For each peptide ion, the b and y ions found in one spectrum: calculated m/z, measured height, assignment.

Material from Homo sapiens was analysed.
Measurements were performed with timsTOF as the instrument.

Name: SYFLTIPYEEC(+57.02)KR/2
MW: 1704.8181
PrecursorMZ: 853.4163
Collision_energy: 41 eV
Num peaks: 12
251.103 34 b2
398.171 26 b3
511.255 48 b4
592.287 41 y4
612.303 61 b5
721.330 33 y5
725.387 55 b6
884.393 45 y6
981.446 100 y7
1094.530 46 y8
1195.578 39 y9
1308.662 31 y10

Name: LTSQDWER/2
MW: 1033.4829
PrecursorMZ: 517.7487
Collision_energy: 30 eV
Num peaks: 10
215.139 38 b2
304.162 18 y2
430.230 24 b4
490.241 59 y3
545.257 16 b5
605.268 39 y4
731.336 30 b6
733.326 19 y5
820.358 100 y6
921.406 59 y7

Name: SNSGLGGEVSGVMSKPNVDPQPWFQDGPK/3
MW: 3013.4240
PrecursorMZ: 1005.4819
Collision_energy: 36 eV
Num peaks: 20
346.136 57 b4
459.220 47 b5
573.263 38 b7
600.296 99 y10(2+)
702.305 31 b8
812.891 55 y14(2+)
850.917 86 b18(2+)
908.431 100 b19(2+)
920.455 58 y16(2+)
974.473 43 y8
985.975 31 y17(2+)
1020.986 33 b21(2+)
1064.020 59 y19(2+)
1107.536 49 y20(2+)
1175.536 51 b13
1199.584 31 y10
1262.568 27 b14
1278.613 40 y24(2+)
1314.611 36 y11
1357.629 41 b26(2+)

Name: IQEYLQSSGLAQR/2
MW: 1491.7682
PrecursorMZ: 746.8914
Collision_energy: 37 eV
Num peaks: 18
242.150 95 b2
303.178 40 y2
371.193 51 b3
374.215 52 y3
487.299 35 y4
534.256 100 b4
544.320 57 y5
631.352 24 y6
647.340 47 b5
718.384 64 y7
775.398 78 b6
846.443 94 y8
949.463 14 b8
959.527 45 y9
1119.568 17 b10
1122.590 63 y10
1190.605 25 b11
1251.633 40 y11

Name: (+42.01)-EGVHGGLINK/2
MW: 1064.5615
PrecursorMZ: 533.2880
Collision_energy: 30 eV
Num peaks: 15
229.082 35 b2
261.156 56 y2
328.150 25 b3
374.240 27 y3
465.209 30 b4
522.231 20 b5
544.345 23 y5
579.252 36 b6
601.367 86 y6
692.336 100 b7
738.426 71 y7
805.420 54 b8
837.494 25 y8
894.516 25 y9
919.463 38 b9

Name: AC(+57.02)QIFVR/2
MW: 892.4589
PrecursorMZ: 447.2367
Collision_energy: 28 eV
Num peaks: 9
232.075 4 b2
274.187 9 y2
360.134 11 b3
421.256 31 y3
473.218 5 b4
534.340 37 y4
620.286 4 b5
662.398 100 y5
822.429 3 y6

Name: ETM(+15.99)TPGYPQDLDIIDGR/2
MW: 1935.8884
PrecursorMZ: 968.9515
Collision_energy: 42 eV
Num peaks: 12
347.167 50 y3
460.251 35 y4
479.181 69 b4
688.362 71 y6
796.318 70 b7
801.446 76 y7
893.371 45 b8
916.473 100 y8
1141.585 93 y10
1304.648 69 y11
1361.670 76 y12
1458.722 41 y13

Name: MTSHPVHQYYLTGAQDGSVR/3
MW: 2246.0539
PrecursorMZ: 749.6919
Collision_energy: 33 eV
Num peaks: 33
366.685 46 y7(2+)
418.241 52 y4
445.720 34 y9(2+)
457.186 39 b4
459.716 10 b8(2+)
502.262 59 y10(2+)
533.268 22 y5
541.248 51 b9(2+)
622.779 67 b10(2+)
653.308 29 b6
661.326 27 y6
679.322 100 b11(2+)
729.845 76 b12(2+)
732.363 53 y7
758.356 69 b13(2+)
789.385 37 y8
790.366 74 b7
793.875 30 b14(2+)
797.884 35 y14(2+)
847.418 47 y15(2+)
857.904 54 b15(2+)
890.433 25 y9
895.945 33 y16(2+)
915.417 32 b16(2+)
918.425 35 b8
964.474 26 y17(2+)
1003.517 51 y10
1036.978 13 b19(2+)
1081.488 21 b9
1166.580 15 y11
1244.552 12 b10
1329.643 10 y12
1586.742 21 b14

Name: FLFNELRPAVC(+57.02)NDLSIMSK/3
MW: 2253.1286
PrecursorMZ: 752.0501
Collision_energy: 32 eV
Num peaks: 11
261.160 63 b2
544.798 67 b9(2+)
565.301 73 y5
667.826 100 y12(2+)
731.369 58 b12(2+)
764.398 53 b6
802.418 88 y14(2+)
920.499 54 b7
923.961 41 y16(2+)
997.495 50 y17(2+)
1017.552 84 b8